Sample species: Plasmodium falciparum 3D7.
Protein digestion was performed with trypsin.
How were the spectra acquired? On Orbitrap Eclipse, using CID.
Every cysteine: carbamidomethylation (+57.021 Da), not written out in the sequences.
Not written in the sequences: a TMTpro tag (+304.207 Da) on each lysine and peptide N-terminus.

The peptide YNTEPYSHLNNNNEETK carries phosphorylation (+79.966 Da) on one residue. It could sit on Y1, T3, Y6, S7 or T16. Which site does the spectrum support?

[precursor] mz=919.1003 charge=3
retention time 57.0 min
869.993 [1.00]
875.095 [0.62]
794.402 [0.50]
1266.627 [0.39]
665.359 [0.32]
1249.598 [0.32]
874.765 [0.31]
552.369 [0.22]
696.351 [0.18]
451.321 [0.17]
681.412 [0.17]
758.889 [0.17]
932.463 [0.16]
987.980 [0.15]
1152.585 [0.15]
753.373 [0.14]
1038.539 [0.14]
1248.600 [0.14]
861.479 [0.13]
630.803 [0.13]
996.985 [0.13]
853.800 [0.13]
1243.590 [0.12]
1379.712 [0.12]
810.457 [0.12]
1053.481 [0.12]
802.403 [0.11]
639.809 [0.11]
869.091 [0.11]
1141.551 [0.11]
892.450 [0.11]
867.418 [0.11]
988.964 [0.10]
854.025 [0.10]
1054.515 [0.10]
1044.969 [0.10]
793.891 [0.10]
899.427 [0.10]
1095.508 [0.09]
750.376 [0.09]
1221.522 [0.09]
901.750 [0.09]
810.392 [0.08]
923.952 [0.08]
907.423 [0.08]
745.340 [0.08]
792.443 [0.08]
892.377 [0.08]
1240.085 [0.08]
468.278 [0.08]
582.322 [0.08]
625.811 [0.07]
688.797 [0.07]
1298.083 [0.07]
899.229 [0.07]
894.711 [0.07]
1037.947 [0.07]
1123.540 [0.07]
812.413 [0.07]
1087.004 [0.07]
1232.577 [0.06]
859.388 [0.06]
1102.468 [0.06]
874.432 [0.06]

Fits T3, not Y1: b(1) at 468.278 and b(2) at 582.322. The site that agrees with b(4) at 892.377, y(13)++ at 932.463 and y(14)++ at 996.985 is T3 and not Y6. The ions y(11)++ at 802.403, y(13)++ at 932.463 and y(14)++ at 996.985 fit T3 and not S7. Site assignment: T3 (YNT(+79.97)EPYSHLNNNNEETK).

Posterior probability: 99%
Identified fragments: {"794.40": "b(4)-H3PO4", "1266.63": "y(8)", "665.36": "b(3)-H3PO4", "1249.60": "y(8)-NH3", "552.37": "y(2)", "696.35": "b(9)-H3PO4++", "451.32": "y(1)", "681.41": "y(3)", "758.89": "y(10)++", "932.46": "y(13)++", "987.98": "y(14)-H2O++", "1152.59": "y(7)", "753.37": "b(10)-H3PO4++", "1038.54": "y(6)", "996.99": "y(14)++", "1379.71": "y(9)", "810.46": "y(4)", "1053.48": "b(15)-H3PO4++", "802.40": "y(11)++", "639.81": "b(8)-H3PO4++", "1141.55": "b(7)-H3PO4", "867.42": "b(12)-H3PO4++", "988.96": "b(14)-H3PO4++", "1054.52": "b(6)-H3PO4", "793.89": "y(11)-NH3++", "750.38": "y(10)-NH3++", "1221.52": "b(7)-H2O", "810.39": "b(11)-H3PO4++", "923.95": "y(13)-NH3++", "745.34": "b(9)++", "792.44": "y(4)-H2O", "892.38": "b(4)", "468.28": "b(1)", "582.32": "b(2)", "688.80": "b(8)++", "1037.95": "b(14)++", "859.39": "b(11)++", "1102.47": "b(15)++"}